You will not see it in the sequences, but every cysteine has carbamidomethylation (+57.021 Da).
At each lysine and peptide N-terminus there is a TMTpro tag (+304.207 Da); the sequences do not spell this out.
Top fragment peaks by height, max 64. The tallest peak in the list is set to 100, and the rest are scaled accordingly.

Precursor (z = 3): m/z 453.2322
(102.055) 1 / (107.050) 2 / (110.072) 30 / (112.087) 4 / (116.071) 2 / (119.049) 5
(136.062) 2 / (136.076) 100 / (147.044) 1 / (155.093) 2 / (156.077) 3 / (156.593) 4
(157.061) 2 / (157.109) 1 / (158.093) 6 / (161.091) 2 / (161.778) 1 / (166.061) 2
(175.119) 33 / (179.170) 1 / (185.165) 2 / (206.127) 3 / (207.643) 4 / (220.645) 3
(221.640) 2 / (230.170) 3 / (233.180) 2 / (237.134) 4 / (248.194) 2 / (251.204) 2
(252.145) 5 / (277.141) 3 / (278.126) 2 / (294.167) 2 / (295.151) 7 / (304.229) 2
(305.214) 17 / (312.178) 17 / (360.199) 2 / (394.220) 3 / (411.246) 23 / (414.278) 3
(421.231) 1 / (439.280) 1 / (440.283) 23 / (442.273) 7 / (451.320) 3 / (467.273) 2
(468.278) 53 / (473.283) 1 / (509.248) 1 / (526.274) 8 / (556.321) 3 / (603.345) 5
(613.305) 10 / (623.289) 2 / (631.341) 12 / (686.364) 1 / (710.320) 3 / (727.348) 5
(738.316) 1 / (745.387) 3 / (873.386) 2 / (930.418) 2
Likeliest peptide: YYNSDVHR
Assignment confidence: high, 99%
Modified residues: only the fixed ones
Chemical formula: C54[13C]7H89N15[15N]2O18
Monoisotopic mass: 1356.6747 Da
Precursor mass error: +0.0 ppm
Share of listed intensity explained: 81%
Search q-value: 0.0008
Protein match: Spermidine synthase (SRM, P19623)
Location: 278-285
Organism: Homo sapiens
Peak assignments:
ion	m/z
imm. H	110.072
imm. R-NH3	112.087
imm. Y	136.076
y2++	156.593
y1-H2O+	157.109
y1-NH3+	158.093
y1+	175.119
y3++	206.127
VH internal	237.134
y2-H2O+	294.167
y2-NH3+	295.151
tag ion	305.214
y2+	312.178
y3-NH3+	394.220
y3+	411.246
a1+	440.283
b1+	468.278
y4-NH3+	509.248
y4+	526.274
a2+	603.345
y5+	613.305
b2+	631.341
y6-NH3+	710.320
y6+	727.348
b3+	745.387
y7-NH3+	873.386
b5-NH3+	930.418

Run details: The sample was sourced from Homo sapiens. Recorded for this sample: strain: PC3; fraction: 5. Proteolysis: trypsin. Acquired on Q Exactive with HCD.